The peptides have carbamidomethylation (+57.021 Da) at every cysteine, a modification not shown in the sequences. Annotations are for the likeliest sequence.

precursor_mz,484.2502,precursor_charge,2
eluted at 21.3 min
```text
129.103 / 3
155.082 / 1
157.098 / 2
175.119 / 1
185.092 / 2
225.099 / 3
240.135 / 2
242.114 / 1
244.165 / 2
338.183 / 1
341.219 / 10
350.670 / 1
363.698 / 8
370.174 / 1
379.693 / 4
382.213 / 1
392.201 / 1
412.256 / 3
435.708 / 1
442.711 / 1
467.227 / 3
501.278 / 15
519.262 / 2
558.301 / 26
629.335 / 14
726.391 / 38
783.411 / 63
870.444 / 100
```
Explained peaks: 175.119 y1 +R | 501.278 y5 | 558.301 y6 +G | 629.335 y7 +A | 726.391 y8 +P | 363.698 y8++ | 783.411 y9 +G | 870.444 y10 +S | 185.092 b2 +PS | 242.114 b3 +G | 467.227 b6 +PAG | 157.098 a2 | 155.082 internal GP
ID: PSGPAGPTGAR
Confidence: secure, 99%
Formula: C40H66N14O14 | Share of listed intensity explained: 88% | Neutral mass: 966.486 Da | Order taken from the database: P7-A10

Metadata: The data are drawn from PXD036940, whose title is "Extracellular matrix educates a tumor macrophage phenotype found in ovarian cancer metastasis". The sample under study is from Homo sapiens. The study asks whether the tumor extracellular matrix directly educates tumor-associated macrophage phenotypes in ovarian cancer omental metastasis. Patient metastatic tissues were decellularized, and their ECM composition was profiled by ECM-focused proteomics; these profiles were grouped into ECM composition groups and related to disease score and immune cell counts. Monocytes were then cultured on the decellularized tissues. Sample conditions: clinical group: ovarian cancer metastasis; extract: ECM enrichment, urea solubilization, trypsin digest. Digested with trypsin. The instrument was Q Exactive.